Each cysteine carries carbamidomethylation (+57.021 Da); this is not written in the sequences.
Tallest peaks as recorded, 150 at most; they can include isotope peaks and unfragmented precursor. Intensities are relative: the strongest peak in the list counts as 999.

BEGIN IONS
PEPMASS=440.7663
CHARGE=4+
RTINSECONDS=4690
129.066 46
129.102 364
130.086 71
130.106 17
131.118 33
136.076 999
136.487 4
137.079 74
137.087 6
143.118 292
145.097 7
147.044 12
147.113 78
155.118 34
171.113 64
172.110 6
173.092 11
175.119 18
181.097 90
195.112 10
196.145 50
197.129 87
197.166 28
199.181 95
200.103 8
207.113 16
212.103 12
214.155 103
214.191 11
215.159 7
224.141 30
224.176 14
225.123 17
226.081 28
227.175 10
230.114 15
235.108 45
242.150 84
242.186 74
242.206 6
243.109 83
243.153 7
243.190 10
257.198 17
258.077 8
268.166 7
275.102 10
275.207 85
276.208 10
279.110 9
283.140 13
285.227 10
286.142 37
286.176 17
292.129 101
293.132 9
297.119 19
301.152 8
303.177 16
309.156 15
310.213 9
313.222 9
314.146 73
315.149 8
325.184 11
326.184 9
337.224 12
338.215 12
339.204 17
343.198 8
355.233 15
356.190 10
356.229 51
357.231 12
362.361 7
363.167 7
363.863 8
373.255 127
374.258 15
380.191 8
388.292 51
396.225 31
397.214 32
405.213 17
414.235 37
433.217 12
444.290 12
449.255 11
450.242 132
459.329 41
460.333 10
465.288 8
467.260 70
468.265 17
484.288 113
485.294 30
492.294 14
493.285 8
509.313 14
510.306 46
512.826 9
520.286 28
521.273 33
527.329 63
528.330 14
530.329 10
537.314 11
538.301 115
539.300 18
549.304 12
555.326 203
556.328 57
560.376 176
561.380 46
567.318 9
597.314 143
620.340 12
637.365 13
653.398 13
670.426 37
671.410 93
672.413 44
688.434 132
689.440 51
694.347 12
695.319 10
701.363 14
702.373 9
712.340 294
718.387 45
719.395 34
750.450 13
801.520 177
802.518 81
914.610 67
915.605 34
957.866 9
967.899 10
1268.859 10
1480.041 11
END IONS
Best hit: KLNQAYQILQTALKK
How sure: 0.55
Runners-up: KINQAYQILQTALKK - 0.40
These differ only by I and L, which have the same mass.
Observed mass: 1759.036 Da
Marked peaks, assuming the first:
  129.102 y1-H2O
  130.086 y1-NH3
  130.106 y1-H2O M+1
  136.076 imm. Y
  137.079 imm. Y M+1
  145.097 internal TA-CO
  147.113 y1
  172.110 internal QA-CO
  173.092 internal TA
  199.181 internal IL-CO
  200.103 internal QA
  207.113 internal AY-CO
  212.103 internal QT-H2O
  214.155 internal QI-CO
  214.191 a2
  215.159 internal QI-CO M+1
  224.176 b2-H2O
  227.175 internal IL
  230.114 internal QT
  235.108 internal AY
  242.150 internal QI
  242.186 b2
  243.109 internal NQ
  257.198 y2-H2O
  268.166 internal TAL-H2O
  275.207 y2
  276.208 y2 M+1
  283.140 internal QTA-H2O
  286.176 internal TAL
  292.129 internal YQ
  293.132 internal YQ M+1
  301.152 internal QTA
  313.222 internal ALK
  314.146 internal NQA
  315.149 internal NQA M+1
  338.215 b3-H2O
  339.204 b3-NH3
  343.198 internal LQT
  355.233 internal QIL
  356.229 b3
  357.231 b3 M+1
  363.167 internal QAY
  388.292 y3
  405.213 internal YQI
  414.235 internal LQTA
  459.329 y4
  460.333 y4 M+1
  467.260 b4-NH3
  468.265 b4-NH3 M+1
  484.288 b4
  485.294 b4 M+1
  512.826 y9-H2O++
  527.329 a5
  528.330 a5 M+1
  537.314 b5-H2O
  538.301 b5-NH3
  539.300 b5-NH3 M+1
  555.326 b5
  556.328 b5 M+1
  560.376 y5
  561.380 y5 M+1
  670.426 y6-H2O
  671.410 y6-NH3
  672.413 y6-NH3 M+1
  688.434 y6
  689.440 y6 M+1
  701.363 b6-NH3
  702.373 b6-NH3 M+1
  718.387 b6
  719.395 b6 M+1
  801.520 y7
  802.518 y7 M+1
  914.610 y8
  915.605 y8 M+1

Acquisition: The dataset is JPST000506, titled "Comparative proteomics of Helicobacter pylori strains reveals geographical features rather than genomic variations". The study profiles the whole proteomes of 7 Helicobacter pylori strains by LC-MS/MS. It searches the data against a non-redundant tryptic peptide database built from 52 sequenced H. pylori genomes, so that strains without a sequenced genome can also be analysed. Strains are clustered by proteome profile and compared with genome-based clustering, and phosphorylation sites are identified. Experimental condition: organism: Helicobacter pylori. Protease used: trypsin.